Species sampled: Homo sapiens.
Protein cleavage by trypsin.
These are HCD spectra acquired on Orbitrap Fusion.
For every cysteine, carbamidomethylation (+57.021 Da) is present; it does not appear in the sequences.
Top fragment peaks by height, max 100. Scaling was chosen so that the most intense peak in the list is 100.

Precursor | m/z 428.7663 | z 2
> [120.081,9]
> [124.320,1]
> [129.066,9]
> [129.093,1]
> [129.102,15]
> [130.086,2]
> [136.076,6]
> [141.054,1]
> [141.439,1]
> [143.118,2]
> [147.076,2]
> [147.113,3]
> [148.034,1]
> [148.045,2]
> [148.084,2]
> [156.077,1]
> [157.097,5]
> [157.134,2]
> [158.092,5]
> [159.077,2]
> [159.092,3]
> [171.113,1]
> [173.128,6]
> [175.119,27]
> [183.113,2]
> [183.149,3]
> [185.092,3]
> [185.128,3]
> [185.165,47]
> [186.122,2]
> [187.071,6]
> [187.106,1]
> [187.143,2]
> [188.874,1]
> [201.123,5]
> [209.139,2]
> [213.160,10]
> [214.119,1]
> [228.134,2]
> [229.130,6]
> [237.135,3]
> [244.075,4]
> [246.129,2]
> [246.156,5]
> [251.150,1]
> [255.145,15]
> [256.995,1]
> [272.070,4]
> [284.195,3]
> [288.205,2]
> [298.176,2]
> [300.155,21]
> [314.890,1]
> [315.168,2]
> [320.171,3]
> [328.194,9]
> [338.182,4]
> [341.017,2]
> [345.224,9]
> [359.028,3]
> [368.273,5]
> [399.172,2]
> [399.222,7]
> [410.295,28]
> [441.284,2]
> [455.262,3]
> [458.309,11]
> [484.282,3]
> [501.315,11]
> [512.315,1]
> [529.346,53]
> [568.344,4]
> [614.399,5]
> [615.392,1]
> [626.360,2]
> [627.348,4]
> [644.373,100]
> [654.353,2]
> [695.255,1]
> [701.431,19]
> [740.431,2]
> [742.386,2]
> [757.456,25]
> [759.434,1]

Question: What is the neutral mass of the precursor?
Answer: It comes to 855.518 Da, via (m/z − 1.00728) × 2.

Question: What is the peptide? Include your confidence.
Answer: VLDALVAR [99%]

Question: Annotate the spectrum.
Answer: [(143.118, "VA-CO internal"), (157.134, "AL-CO internal"), (158.092, "y1-NH3"), (159.077, "DA-CO internal"), (171.113, "VA internal"), (175.119, "y1"), (185.128, "AL internal"), (185.165, "a2"), (187.071, "DA internal"), (213.160, "b2"), (229.130, "y2-NH3"), (246.156, "y2"), (284.195, "ALV internal"), (300.155, "LDA internal"), (328.194, "y3-NH3"), (345.224, "y3"), (399.222, "b4"), (441.284, "y4-NH3"), (458.309, "y4"), (529.346, "y5"), (626.360, "y6-H2O"), (627.348, "y6-NH3"), (644.373, "y6"), (740.431, "y7-NH3"), (757.456, "y7")]

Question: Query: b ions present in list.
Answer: b2 and b4.